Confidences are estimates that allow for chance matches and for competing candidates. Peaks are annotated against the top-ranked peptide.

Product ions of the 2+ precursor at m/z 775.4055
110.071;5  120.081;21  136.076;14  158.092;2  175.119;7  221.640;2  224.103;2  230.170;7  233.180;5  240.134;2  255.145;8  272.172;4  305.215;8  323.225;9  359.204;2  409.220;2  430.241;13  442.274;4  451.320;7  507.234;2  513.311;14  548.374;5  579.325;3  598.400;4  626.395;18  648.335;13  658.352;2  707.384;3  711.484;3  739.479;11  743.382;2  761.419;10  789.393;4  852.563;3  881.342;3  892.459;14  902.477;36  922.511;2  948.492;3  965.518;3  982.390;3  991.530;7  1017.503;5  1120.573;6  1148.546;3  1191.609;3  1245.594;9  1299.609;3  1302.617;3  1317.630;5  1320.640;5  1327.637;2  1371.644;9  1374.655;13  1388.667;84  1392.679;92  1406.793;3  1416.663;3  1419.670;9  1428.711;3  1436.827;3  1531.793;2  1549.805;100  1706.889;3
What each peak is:
175.12	y1+ +R
272.17	y2+ +P
359.20	y3+ +S
430.24	y4+ +A
658.35	y6+ +VE
789.39	y7+ +M
902.48	y8+ +L
1017.50	y9+ +D
1148.55	y10+ +M
648.34	b3+ +[+304.2071]-PMD
761.42	b4+ +L
892.46	b5+ +M
991.53	b6+ +V
1120.57	b7+ +E
1191.61	b8+ +A
158.09	y1-NH3+
255.15	y2-NH3+
1549.81	parent+
305.22	cleaved tag
Best hit: [+304.2071]-PMDLMVEASPR
P(correct): 0.99
Competing matches: nothing close
Formula: C60[13C]7H113N15[15N]2O20S2; Calculated mass: 1548.7965 Da; Precursor mass error: -0.0 ppm; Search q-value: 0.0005; Measured neutral mass: 1548.796 Da; Residues whose order the peaks leave open: none

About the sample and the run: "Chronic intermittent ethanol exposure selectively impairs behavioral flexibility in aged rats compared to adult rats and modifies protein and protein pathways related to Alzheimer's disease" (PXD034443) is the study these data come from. Sample origin: Rattus norvegicus. Experimental condition: material: hippocampus; time: aged (70 weeks old at start); tmt mix: ethanol gavage and water gavage rats; fraction: 3. Protein cleavage by trypsin. Note that the instrument was Q Exactive HF.